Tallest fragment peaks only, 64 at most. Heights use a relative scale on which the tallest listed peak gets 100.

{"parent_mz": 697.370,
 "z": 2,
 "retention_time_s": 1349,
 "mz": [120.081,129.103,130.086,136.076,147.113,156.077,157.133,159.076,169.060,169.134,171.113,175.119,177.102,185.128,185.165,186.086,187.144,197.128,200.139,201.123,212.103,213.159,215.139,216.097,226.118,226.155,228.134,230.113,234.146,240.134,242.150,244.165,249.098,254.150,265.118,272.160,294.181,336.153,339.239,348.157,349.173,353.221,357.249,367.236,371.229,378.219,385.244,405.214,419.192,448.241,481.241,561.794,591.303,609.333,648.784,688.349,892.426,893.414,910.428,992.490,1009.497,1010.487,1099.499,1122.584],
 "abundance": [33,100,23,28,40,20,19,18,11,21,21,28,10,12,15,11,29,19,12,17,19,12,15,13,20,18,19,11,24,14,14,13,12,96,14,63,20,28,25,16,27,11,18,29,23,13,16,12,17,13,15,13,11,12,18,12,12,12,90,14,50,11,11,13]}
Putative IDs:
- IGTLVGEDKYGNK	confident
Calculated mass: 1392.7249 Da
Cleavages seen: 7 of 12
Protein: NADH dehydrogenase [ubiquinone] 1 alpha subcomplex subunit 12 (Ndufa12, Q7TMF3)
Order taken from the database: I1-G2, G6-D8, Y10-N12
Labelled peaks: y(1)-H2O (129.103), y(1)-NH3 (130.086), immonium Y (136.076), y(1) (147.113), b(2) (171.113), a(3) (244.165), b(3)-H2O (254.150), b(3) (272.160), a(4) (357.249), b(4)-H2O (367.236), internal GTLV (371.229), b(4) (385.244), y(4) (481.241), y(10)²⁺ (561.794), y(5) (609.333), y(8) (910.428), y(9) (1009.497), y(10) (1122.584)

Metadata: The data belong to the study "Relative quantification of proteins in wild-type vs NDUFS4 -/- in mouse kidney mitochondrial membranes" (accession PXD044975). The sample was sourced from Mus musculus. The sample: material: kidney mitochondrial membranes; genotype: wild type; health: healthy; time: age 4-5 weeks. Protein digestion was performed with trypsin. Data were collected with HCD fragmentation on Q Exactive HF.